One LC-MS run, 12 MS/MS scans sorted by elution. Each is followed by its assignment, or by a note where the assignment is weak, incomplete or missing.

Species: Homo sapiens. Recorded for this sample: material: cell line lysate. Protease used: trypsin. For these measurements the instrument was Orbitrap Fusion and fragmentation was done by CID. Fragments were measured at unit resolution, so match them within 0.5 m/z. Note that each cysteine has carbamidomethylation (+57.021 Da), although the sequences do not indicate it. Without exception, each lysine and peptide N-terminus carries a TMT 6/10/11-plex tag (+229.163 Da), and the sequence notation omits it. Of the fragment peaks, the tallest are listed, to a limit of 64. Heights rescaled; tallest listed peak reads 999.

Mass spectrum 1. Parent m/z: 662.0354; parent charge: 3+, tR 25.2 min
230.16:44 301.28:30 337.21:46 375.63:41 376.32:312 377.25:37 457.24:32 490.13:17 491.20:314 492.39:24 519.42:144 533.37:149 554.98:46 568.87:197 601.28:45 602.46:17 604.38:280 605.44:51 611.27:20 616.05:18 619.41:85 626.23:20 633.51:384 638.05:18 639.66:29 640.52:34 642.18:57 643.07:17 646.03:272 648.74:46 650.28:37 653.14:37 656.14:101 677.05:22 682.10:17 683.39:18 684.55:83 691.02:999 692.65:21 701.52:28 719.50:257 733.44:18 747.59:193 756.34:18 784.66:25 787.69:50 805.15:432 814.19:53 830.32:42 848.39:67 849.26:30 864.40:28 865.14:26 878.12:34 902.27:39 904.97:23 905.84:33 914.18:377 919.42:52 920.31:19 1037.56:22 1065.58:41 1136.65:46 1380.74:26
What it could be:
1) ARPFPD(-18.01)GLAEDIDK, 0.85
Formula: C84[13C]8H144N20[15N]2O26; Calculated mass: 1983.0831 Da; Cleavages seen: 9 of 13; Organism: Homo sapiens; Order not shown by the fragments: P3-F4, P5-L8
Assigned peaks: b11++ 691.02, b13++ 805.15, b10++ 633.51, y2+ 491.20, y1+ 376.32, y3+ 604.38, y4+ 719.50, b9++ 568.87, b12++ 747.59, b8++ 533.37, parent-H2O+++ 656.14, b4-NH3+ 684.55, y5+ 848.39, y6+ 919.42, y3+ M+1 605.44, b9+ 1136.65, b8+ 1065.58, y1+ M+1 377.25, b2+ 457.24, y5+ M+1 849.26, b1+ 301.28, b4+ 701.52, b11+ 1380.74, y2+ M+1 492.39, y6+ M+1 920.31

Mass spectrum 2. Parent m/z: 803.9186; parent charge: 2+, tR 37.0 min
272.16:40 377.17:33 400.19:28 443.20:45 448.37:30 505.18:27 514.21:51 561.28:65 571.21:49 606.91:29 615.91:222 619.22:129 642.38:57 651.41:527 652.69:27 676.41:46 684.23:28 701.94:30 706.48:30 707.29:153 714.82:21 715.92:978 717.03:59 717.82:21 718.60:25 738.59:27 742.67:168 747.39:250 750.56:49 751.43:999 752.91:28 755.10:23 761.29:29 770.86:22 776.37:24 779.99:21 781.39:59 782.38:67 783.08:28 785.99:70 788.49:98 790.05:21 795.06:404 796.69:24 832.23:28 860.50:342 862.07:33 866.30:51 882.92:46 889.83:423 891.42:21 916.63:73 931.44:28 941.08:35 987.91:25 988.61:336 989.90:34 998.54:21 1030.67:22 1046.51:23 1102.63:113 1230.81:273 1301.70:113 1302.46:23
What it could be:
1) AFLDALQNQAEAS, 0.99
Formula: C67[13C]4H112N17[15N]O24; Calculated mass: 1605.8201 Da; Cleavages seen: 7 of 12; Organism: Homo sapiens; Specificity: one end was not made by the enzyme; Order not shown by the fragments: A1-F2, A5-Q7, E11-S13
Assigned peaks: parent-H2O++ 795.06, y8+ or b6+ 860.50, b7+ 988.61, b9+ 1230.81, b5+ or y7+ 747.39, y6+ 619.22, b10+ 1301.70, b8+ 1102.63, b3+ 561.28, b4+ 676.41, y4+ 377.17, b2+ 448.37, y9+ 931.44, y5+ 505.18, y10+ 1046.51

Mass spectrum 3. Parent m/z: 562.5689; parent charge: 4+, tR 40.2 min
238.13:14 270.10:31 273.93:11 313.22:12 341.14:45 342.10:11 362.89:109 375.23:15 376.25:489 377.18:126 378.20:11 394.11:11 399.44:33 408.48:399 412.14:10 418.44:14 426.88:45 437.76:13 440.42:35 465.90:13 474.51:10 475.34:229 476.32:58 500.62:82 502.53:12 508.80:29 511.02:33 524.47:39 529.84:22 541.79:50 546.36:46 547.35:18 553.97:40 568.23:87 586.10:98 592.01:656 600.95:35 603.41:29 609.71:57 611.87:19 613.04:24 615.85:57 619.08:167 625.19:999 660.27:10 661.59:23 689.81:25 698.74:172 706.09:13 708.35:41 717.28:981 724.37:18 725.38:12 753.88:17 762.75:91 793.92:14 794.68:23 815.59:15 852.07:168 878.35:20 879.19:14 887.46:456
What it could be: none found

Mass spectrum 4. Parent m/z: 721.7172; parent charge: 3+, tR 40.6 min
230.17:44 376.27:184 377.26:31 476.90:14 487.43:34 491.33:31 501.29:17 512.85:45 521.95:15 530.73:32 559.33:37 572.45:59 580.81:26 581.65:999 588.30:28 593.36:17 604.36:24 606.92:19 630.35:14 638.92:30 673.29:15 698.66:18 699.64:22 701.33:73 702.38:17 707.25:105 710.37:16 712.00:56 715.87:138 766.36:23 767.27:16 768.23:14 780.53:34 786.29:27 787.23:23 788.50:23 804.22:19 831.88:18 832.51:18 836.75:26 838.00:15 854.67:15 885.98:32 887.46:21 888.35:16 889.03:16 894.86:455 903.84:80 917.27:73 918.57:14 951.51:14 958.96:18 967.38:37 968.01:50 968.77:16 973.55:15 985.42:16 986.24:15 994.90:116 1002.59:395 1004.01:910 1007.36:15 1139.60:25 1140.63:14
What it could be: no confident match

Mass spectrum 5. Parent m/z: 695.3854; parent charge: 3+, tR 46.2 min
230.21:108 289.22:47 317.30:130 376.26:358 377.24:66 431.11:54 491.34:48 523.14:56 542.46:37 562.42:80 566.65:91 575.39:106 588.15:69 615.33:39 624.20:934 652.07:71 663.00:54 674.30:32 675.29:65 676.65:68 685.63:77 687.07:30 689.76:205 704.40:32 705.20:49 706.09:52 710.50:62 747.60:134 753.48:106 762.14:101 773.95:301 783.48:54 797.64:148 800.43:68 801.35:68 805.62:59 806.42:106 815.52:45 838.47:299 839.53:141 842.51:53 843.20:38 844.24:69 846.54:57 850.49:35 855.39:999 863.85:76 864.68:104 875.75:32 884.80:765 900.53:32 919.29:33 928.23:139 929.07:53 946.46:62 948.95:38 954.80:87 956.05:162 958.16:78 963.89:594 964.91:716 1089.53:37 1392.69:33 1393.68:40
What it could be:
1) SPAGLQVLNDYLADK, carrying a sodium ion in place of a proton (+21.982 Da) at an undetermined site, 0.90
Organism: Homo sapiens
Assigned peaks: b14++ 855.39, b10++ 624.20, y14++ 884.80, y1+ 376.26, y5+ 838.47, parent-H2O+++ 689.76, b13++ 797.64, y5+ M+1 839.53, b1+ 317.30, b7-H2O+ 864.68, b12++ 762.14, y3+ 562.42, y12++ 800.43, y1+ M+1 377.24, y4+ 675.29, b6+ 783.48, y2+ 491.34, a1+ 289.22, b4+ 542.46, y7+ 1089.53, b11-NH3+ 1392.69

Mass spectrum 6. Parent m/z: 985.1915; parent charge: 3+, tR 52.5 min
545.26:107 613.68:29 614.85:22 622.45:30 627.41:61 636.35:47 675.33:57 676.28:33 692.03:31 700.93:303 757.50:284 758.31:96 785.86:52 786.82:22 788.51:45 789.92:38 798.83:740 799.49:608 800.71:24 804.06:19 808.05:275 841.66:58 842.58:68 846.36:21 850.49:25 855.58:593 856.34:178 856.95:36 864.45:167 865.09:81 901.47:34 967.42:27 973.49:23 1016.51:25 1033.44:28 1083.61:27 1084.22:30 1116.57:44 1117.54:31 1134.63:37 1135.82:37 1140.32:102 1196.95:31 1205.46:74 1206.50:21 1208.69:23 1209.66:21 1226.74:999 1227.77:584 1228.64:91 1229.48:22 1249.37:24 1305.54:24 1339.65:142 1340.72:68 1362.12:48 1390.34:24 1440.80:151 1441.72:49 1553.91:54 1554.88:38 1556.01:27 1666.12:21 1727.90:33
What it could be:
1) SLDASTQTTHELTIPNNLIGCIIGR, 0.99
Formula: C123[13C]4H214N35[15N]O42S; Calculated mass: 2952.5542 Da; Cleavages seen: 12 of 24; Organism: Homo sapiens; Specificity: one end was not made by the enzyme; Order not shown by the fragments: S1-D3, A4-T8, P15-N17, G20-G24
Assigned peaks: y11+ 1226.74, b13-H2O++ 798.83, b14-H2O++ 855.58, y11+ M+1 1227.77, b11++ 700.93, b12++ 757.50, b13++ 808.05, b14++ 864.45, y13+ 1440.80, y12+ 1339.65, b3+ 545.26, b19++ 1140.32, y12+ M+1 1340.72, y6+ 675.33, y14+ 1553.91, y13+ M+1 1441.72, b10++ 636.35, y7+ 788.51, b9-H2O+ 1116.57, y14+ M+1 1554.88, b9+ 1134.63, y8+ 901.47, b14+ 1727.90, b8+ 1033.44, b18++ 1083.61, b8-NH3+ 1016.51, b24++ 1390.34, y11-H2O+ 1208.69

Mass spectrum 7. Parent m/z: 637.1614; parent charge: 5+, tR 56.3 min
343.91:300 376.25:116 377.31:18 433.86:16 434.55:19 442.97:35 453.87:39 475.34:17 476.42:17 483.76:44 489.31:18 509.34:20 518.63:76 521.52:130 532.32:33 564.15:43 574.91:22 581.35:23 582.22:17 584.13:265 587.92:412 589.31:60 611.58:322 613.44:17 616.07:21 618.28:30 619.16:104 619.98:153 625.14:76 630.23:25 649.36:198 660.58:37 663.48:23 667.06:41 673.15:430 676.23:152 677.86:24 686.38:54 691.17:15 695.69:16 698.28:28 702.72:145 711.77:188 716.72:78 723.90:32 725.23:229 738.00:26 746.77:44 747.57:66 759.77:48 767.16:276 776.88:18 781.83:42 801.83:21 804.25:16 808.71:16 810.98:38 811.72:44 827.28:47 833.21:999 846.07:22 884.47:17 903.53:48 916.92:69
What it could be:
1) GLQVRPAPLSAELQAALAMEPTPGGVK with a sodium ion in place of a proton (+21.982 Da); the site is not settled, 0.90
Organism: Homo sapiens
Assigned peaks: y5++ 343.91, y9++ 584.13, b12++ 725.23, y12++ 711.77, y11++ 676.23, y1+ 376.25, y10++ 619.16, y4+ 589.31, y5+ 686.38, y14++ 810.98, y3+ 532.32, y1+ M+1 377.31

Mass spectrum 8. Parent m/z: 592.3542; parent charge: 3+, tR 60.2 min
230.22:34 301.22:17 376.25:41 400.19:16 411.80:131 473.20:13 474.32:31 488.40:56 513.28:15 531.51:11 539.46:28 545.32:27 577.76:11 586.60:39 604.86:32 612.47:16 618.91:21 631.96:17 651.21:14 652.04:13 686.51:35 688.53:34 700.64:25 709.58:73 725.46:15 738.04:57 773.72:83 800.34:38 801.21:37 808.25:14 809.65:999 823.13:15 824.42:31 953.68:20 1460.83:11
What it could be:
1) AVIVLVENFYK, carrying a sodium ion in place of a proton (+21.982 Da) at an undetermined site, 0.40
Assigned peaks: y10++ 738.04, b7++ 488.40, y1+ 376.25, parent-H2O+++ 586.60, y4+ 800.34, y3+ 686.51, y9++ 688.53, b6+ 824.42, y2+ 539.46, b8++ 545.32, b10++ 700.64, b9++ 618.91, b1+ 301.22, b4+ 612.47, b5+ 725.46

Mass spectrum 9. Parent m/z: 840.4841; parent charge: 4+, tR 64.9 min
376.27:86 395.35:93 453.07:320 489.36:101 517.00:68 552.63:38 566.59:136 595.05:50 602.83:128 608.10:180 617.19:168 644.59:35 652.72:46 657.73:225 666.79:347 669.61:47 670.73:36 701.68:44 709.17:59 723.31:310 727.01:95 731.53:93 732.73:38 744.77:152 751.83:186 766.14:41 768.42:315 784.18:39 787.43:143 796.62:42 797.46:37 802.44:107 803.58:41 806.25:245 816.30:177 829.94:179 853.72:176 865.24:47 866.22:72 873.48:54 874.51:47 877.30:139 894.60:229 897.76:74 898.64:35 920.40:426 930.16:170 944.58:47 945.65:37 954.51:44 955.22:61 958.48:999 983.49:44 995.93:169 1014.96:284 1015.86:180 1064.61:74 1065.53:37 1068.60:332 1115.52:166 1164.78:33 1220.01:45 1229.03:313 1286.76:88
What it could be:
1) SKDDQVTVIGAGVTLHEALAAAELLK and a sodium ion in place of a proton (+21.982 Da), position not fixed by the fragments, 0.90
Organism: Homo sapiens
Assigned peaks: y17++ 958.48, b8++ 666.79, b4++ 453.07, b18+++ 768.42, b9++ 723.31, y18++ or y25+++ 1014.96, b10++ 751.83, y13++ 816.30, b7++ 617.19, b17+++ 744.77, b11++ 787.43, b6++ 566.59, y5+ 802.44, y2+ 489.36, y4+ 731.53, b3++ 395.35, y1+ 376.27, b5++ 517.00, y6+ 873.48, b13++ 865.24, y7+ 944.58, y5+ M+1 803.58

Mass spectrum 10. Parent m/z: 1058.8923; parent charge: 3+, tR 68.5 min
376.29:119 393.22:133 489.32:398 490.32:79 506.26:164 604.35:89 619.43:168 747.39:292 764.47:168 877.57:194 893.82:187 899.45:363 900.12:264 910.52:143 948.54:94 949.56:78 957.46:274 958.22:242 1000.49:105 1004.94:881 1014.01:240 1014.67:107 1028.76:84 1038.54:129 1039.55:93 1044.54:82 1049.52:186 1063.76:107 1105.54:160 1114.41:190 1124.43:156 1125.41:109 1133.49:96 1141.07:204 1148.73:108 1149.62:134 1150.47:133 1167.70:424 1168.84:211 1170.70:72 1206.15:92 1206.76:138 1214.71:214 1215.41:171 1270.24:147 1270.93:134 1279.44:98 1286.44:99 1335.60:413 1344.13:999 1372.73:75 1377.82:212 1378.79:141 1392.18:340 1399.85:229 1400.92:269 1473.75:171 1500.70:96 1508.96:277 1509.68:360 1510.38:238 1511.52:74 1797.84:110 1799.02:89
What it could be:
1) YLLQYQEPIPCEQLVTALCDIK and a sodium ion in place of a proton (+21.982 Da), position not fixed by the fragments, 0.90
Organism: Homo sapiens
Assigned peaks: b20++ 1344.13, y15++ or b14-H2O++ 1004.94, b7+ 1167.70, y20++ 1335.60, y2+ 489.32, y13++ 899.45, y21++ 1392.18, b4+ or y4-NH3+ 747.39, b13++ 957.46, b14++ 1014.01, y18++ 1214.71, b9+ 1377.82, b7+ M+1 1168.84, y5+ 877.57, b16++ 1114.41, b12++ 893.82, y7+ 1049.52, y4+ 764.47, b3+ 619.43, b2+ 506.26, b5+ 910.52, b9+ M+1 1378.79, b17++ or b7-H2O+ 1149.62, b1+ 393.22, b6+ 1038.54, y1+ 376.29, y13+ 1797.84, y8+ 1148.73, b15++ 1063.76, b19++ 1286.44, y17++ 1133.49, y6+ 948.54, b6+ M+1 1039.55, y3+ 604.35, y13+ M+1 1799.02, y2+ M+1 490.32, y10-NH3+ 1372.73

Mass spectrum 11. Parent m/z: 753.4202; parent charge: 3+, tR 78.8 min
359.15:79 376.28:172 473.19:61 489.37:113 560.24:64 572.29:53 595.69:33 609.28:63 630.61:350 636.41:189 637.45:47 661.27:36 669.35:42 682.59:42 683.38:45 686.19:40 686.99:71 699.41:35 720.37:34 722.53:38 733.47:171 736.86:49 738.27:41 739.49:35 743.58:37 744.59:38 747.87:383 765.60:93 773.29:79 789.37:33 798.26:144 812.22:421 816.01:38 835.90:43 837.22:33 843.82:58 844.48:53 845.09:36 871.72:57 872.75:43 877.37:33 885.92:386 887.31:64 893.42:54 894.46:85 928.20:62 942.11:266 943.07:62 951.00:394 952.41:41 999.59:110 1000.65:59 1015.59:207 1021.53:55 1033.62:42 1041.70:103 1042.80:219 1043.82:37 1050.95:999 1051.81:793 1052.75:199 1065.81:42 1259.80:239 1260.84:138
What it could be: unknown

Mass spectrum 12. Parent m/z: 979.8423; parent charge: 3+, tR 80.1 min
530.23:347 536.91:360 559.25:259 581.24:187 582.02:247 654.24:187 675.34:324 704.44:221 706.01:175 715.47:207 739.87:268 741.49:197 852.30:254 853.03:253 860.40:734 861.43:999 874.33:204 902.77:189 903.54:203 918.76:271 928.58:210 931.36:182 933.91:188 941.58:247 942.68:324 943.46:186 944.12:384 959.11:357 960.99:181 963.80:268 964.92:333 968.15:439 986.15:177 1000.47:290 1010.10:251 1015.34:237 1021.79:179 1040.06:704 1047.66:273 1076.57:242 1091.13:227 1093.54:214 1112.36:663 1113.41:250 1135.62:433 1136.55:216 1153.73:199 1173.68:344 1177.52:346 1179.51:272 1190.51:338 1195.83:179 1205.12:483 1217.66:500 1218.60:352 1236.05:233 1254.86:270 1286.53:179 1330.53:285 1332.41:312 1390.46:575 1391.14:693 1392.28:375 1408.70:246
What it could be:
1) SIEWDLEDLEETIGIVEANPGK, carrying a sodium ion in place of a proton (+21.982 Da) at an undetermined site, 0.90
Organism: Homo sapiens
Assigned peaks: y14++ 861.43, b5+ 860.40, b17++ 1112.36, b8+ 1217.66, b8+ M+1 1218.60, y3+ 530.23, y19++ 1190.51, b9+ 1330.53, b16++ 1047.66, y15++ 918.76, y20++ 1254.86, y12++ 739.87, b3+ 559.25, b14++ 941.58, y5+ 715.47